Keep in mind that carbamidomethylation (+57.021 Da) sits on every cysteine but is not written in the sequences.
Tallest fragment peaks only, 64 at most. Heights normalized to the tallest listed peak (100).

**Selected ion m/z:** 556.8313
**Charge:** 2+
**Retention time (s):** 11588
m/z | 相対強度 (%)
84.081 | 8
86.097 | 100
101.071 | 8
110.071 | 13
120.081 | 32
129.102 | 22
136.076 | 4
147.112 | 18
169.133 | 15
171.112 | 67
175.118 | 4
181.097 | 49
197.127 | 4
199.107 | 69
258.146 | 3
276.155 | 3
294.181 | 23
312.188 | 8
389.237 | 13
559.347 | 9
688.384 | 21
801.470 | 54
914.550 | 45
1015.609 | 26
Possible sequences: {"PTILEAVLEK": 0.99}
Theoretical neutral mass: 1111.6489 Da
Error: -0.7 ppm
Cleavage: one end was not made by the enzyme
Order taken from the database: A6-V7
Peaks accounted for: y1 at 147.112 | y2 at 276.155 | y3 at 389.237 | y5 at 559.347 | y6 at 688.384 | y7 at 801.470 | y8 at 914.550 | y9 at 1015.609 | b2 at 199.107 | b3 at 312.188 | y1-H2O at 129.102 | y2-H2O at 258.146 | b2-H2O at 181.097 | b3-H2O at 294.181 | a2 at 171.112 | immonium K-NH3 at 84.081 | immonium L/I at 86.097

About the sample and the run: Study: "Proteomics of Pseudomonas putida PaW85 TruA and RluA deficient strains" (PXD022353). Derived from Pseudomonas putida KT2440. The sample: strain: PaW85 (KT2440 isogenic); material: whole cells; genotype: truA deletion; medium: M9 glucose + casamino acids; time: mid-log phase. Digestion: trypsin. MS instrument: LTQ Orbitrap XL.